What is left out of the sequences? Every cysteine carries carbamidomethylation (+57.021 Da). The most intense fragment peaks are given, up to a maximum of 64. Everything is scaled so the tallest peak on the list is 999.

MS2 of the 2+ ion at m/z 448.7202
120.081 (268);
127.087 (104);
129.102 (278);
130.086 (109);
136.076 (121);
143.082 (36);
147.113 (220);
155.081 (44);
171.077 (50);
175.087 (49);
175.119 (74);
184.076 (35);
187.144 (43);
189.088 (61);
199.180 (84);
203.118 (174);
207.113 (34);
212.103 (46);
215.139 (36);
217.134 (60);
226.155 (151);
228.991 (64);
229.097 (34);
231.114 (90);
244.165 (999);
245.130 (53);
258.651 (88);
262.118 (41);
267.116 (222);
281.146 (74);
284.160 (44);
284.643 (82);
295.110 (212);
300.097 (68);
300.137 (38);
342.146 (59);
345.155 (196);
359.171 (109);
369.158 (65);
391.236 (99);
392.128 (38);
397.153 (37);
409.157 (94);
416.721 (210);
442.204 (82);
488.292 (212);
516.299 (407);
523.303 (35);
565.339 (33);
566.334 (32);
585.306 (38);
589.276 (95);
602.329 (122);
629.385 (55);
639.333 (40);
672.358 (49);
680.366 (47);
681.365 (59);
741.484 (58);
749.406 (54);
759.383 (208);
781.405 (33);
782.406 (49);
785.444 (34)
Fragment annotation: 120.081 immonium F | 129.102 y1-H2O | 130.086 y1-NH3 | 147.113 y1 | 226.155 y2-H2O | 231.114 b2-CH4SO | 244.165 y2 | 267.116 a2 | 295.110 b2 | 345.155 b3-CH4SO | 359.171 internal FNP | 391.236 y3 | 392.128 b3-NH3 | 409.157 b3 | 416.721 precursor-CH4SO++ | 488.292 y4 | 585.306 y5-NH3 | 589.276 b5-CH4SO | 602.329 y5 | 749.406 y6
What it could be:
* M(+15.99)FNPFPK	confident, 99%
Modifications: oxidation on M1; Theoretical neutral mass: 895.4262 Da; Error: -0.4 ppm; Explained intensity: 56%; Measured neutral mass: 895.426 Da; Order not fixed by the main ion series: none

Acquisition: Conditions of this sample: organism: Metallosphaera javensis and Candidatus Micrarchaeota ARM-1; material: whole cells; treatment: co-culture with symbiont ARM-1. Digest: trypsin. Instrument: Orbitrap Exploris 480; fragmentation: HCD.